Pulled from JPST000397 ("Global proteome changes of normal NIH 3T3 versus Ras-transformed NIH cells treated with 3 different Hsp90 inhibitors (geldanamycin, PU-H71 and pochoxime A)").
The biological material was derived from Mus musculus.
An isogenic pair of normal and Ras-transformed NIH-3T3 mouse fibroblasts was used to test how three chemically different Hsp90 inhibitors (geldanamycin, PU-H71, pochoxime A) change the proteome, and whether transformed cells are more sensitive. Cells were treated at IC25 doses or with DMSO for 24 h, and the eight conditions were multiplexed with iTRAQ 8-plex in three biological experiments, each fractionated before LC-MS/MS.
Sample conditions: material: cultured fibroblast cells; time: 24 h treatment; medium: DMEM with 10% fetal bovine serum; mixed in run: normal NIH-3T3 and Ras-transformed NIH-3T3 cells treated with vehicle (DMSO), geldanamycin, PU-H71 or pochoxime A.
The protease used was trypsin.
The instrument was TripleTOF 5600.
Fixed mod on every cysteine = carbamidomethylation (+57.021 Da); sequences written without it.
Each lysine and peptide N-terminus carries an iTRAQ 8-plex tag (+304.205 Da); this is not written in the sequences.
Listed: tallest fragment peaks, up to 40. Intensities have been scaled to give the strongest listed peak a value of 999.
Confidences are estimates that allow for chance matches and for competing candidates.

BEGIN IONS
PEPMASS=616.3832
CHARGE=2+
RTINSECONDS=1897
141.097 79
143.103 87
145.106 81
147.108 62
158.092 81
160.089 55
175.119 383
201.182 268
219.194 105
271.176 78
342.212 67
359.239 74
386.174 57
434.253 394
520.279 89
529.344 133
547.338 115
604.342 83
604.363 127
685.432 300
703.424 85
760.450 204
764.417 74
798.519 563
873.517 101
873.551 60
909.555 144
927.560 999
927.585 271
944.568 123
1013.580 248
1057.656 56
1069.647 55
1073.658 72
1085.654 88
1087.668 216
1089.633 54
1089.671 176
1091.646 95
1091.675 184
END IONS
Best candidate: ELGVGLALR
Probability correct: 99%
Could also be: nothing close
Modified residues: only the fixed ones | Chemical formula: C48[13C]7H98N15[15N]O15 | Error: -6.8 ppm | Explained intensity: 42% | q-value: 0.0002 | Order not shown by the fragments: none
Annotated peaks:
158.092	y1-NH3
175.119	y1
271.176	y2-NH3
342.212	y3-NH3
359.239	y3
434.253	b1
529.344	y5
547.338	b2
604.363	b3
685.432	y7
703.424	b4
760.450	b5
798.519	y8
944.568	b7
1057.656	b8